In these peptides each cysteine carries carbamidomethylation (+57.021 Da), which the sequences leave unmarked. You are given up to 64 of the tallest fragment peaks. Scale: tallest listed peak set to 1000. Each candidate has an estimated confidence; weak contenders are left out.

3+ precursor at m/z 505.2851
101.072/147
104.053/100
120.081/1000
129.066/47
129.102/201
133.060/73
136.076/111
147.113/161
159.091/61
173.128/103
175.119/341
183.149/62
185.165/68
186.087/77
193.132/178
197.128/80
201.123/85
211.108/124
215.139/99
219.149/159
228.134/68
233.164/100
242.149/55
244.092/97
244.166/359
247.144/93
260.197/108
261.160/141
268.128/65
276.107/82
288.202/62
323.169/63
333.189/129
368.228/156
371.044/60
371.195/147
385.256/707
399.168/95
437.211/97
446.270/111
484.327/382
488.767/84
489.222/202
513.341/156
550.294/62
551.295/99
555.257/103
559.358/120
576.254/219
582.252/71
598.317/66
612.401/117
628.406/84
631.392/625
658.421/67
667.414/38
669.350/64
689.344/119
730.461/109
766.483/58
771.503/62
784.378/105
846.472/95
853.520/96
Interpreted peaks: imm Q (101.07), imm F (120.08), y1 (175.12), internal-NA (186.09), y3(2+) (193.13), internal-VP (197.13), a2 (215.14), internal-VF-CO (219.15), internal-LN (228.13), internal-QL (242.15), internal-VF (247.14), y2 (288.20), y3-NH3 (368.23), b3 (371.20), y3 (385.26), y4 (484.33), b5 (598.32), y5 (631.39), b6 (669.35), y6 (730.46), b7 (784.38)
Candidates:
1. IEQLNADVFVPLR, 0.99
Modified residues: none
Elemental formula: C69H112N18O20
Calculated mass: 1512.8300 Da
Precursor mass error: +2.3 ppm
Explained intensity: 51%
Species: Homo sapiens
Residues the ladder does not order: I1-Q3, L4-N5

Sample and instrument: Sample: Homo sapiens. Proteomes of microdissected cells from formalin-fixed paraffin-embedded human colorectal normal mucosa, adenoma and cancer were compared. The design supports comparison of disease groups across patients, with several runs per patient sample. Recorded for this sample: material: colorectal tissue, microdissected cells (FFPE); clinical group: adenoma. Digested with trypsin. Fragment ions were generated by HCD.